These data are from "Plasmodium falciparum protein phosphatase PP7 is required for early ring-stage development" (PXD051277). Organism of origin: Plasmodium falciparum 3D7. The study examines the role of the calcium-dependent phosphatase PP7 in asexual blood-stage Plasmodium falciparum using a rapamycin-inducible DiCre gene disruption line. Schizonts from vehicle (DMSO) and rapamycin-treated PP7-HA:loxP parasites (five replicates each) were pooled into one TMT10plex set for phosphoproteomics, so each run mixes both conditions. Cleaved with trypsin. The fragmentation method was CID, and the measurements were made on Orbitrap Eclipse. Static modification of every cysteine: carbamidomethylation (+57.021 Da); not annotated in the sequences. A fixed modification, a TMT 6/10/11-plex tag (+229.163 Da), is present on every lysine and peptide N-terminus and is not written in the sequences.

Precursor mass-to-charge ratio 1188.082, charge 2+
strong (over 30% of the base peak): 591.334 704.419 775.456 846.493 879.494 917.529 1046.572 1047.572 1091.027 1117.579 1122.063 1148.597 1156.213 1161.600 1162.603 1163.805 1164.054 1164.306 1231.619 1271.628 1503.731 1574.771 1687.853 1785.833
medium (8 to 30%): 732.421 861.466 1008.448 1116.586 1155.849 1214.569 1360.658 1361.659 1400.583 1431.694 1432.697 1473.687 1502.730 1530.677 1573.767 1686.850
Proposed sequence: FVDIAAAEDS(ph)SVENQNK - 75% or FVDIAAAEDSS(ph)VENQNK - 20%
Protein's organism: Plasmodium falciparum
Peak annotations, taking the likeliest candidate:
591.334  b3
704.419  b4
732.421  y4
775.456  b5
846.493  b6
861.466  y5
917.529  b7
1046.572  b8
1047.572  y7
1116.586  y8-H3PO4
1117.579  y8-H3PO4 isotope
1161.600  b9
1162.603  b9 isotope
1214.569  y8
1231.619  y9-H3PO4
1360.658  y10-H3PO4
1361.659  y10-H3PO4 isotope
1431.694  y11-H3PO4
1432.697  y11-H3PO4 isotope
1502.730  y12-H3PO4
1503.731  y12-H3PO4 isotope
1573.767  y13-H3PO4
1574.771  y13-H3PO4 isotope
1686.850  y14-H3PO4